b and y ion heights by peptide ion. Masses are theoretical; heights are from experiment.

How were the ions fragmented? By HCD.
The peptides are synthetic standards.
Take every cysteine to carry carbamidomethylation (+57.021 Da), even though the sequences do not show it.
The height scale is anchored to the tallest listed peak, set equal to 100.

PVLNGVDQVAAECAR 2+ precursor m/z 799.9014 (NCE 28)
175.119, 10 "y1+"
197.128, 90 "b2+"
246.156, 3 "y2+"
310.213, 45 "b3+"
406.187, 18 "y3+"
424.255, 24 "b4+"
481.277, 4 "b5+"
535.229, 20 "y4+"
580.345, 15 "b6+"
606.266, 34 "y5+"
677.304, 78 "y6+"
695.372, 18 "b7+"
701.841, 30 "y13++"
776.372, 37 "y7+"
823.431, 5 "b8+"
904.431, 40 "y8+"
922.499, 5 "b9+"
1019.457, 100 "y9+"
1118.526, 17 "y10+"
1175.547, 65 "y11+"
1289.590, 66 "y12+"
1402.674, 34 "y13+"

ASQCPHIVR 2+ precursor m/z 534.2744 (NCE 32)
159.076, 6 "b2+"
175.119, 12 "y1+"
262.669, 5 "y4++"
274.187, 13 "y2+"
287.135, 7 "b3+"
311.195, 8 "y5++"
387.271, 9 "y3+"
391.211, 10 "y6++"
447.166, 6 "b4+"
455.240, 5 "y7++"
498.756, 19 "y8++"
524.330, 9 "y4+"
621.383, 100 "y5+"
681.277, 3 "b6+"
781.414, 43 "y6+"
794.361, 3 "b7+"
893.430, 4 "b8+"
909.472, 11 "y7+"
996.504, 2 "y8+"

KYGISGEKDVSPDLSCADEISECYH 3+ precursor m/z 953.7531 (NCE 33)
156.077, 100 "y1+"
292.166, 14 "b2+"
319.140, 37 "y2+"
349.187, 5 "b3+"
462.271, 13 "b4+"
479.171, 42 "y3+"
489.748, 8 "b9++"
539.282, 3 "b10++"
549.303, 6 "b5+"
582.798, 7 "b11++"
606.325, 3 "b6+"
608.213, 16 "y4+"
631.325, 3 "b12++"
688.838, 20 "b13++"
695.245, 63 "y5+"
735.367, 12 "b7+"
745.380, 8 "b14++"
788.896, 6 "b15++"
808.329, 23 "y6+"
848.335, 6 "y14++"
863.462, 6 "b8+"
904.430, 2 "b17++"
937.372, 14 "y7+"
961.944, 5 "b18++"
978.489, 10 "b9+"
1026.465, 4 "b19++"
1052.399, 20 "y8+"
1077.557, 11 "b10+"
1123.436, 14 "y9+"
1164.589, 17 "b11+"
1283.467, 8 "y10+"
1370.499, 8 "y11+"
1376.669, 1 "b13+"

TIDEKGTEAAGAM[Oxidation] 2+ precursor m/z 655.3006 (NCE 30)
166.053, 100 "y1+"
215.139, 6 "b2+"
237.090, 31 "y2+"
294.112, 30 "y3+"
330.166, 3 "b3+"
365.149, 21 "y4+"
436.186, 3 "y5+"
459.209, 6 "b4+"
537.259, 8 "b11++"
644.325, 3 "b6+"
745.373, 3 "b7+"
851.393, 2 "y9+"
874.415, 6 "b8+"
945.452, 12 "b9+"
980.435, 3 "y10+"
1016.490, 16 "b10+"
1073.511, 9 "b11+"
1095.462, 11 "y11+"
1144.548, 13 "b12+"

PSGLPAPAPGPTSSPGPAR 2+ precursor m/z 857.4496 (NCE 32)
175.119, 14 "y1+"
185.092, 19 "b2+"
242.114, 56 "b3+"
355.198, 35 "b4+"
435.227, 5 "y9++"
452.250, 9 "b5+"
497.283, 8 "y5+"
512.265, 62 "y11++"
523.287, 24 "b6+"
547.783, 8 "y12++"
584.315, 4 "y6+"
596.309, 29 "y13++"
631.828, 4 "y14++"
671.347, 5 "y7+"
680.354, 27 "y15++"
691.377, 8 "b8+"
869.448, 11 "y9+"
926.469, 7 "y10+"
1023.522, 87 "y11+"
1094.559, 11 "y12+"
1191.612, 94 "y13+"
1359.702, 100 "y15+"

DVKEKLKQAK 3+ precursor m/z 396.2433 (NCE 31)
147.113, 21 "y1+"
215.103, 8 "b2+"
218.150, 8 "y2+"
237.655, 2 "y4++"
294.197, 5 "y5++"
346.208, 10 "y3+"
357.213, 3 "b6++"
421.261, 2 "b7++"
422.766, 19 "y7++"
472.240, 4 "b4+"
474.303, 16 "y4+"
485.290, 4 "b8++"
486.814, 100 "y8++"
520.809, 5 "b9++"
536.348, 6 "y9++"
587.388, 10 "y5+"
600.335, 2 "b5+"
715.482, 7 "y6+"
844.525, 9 "y7+"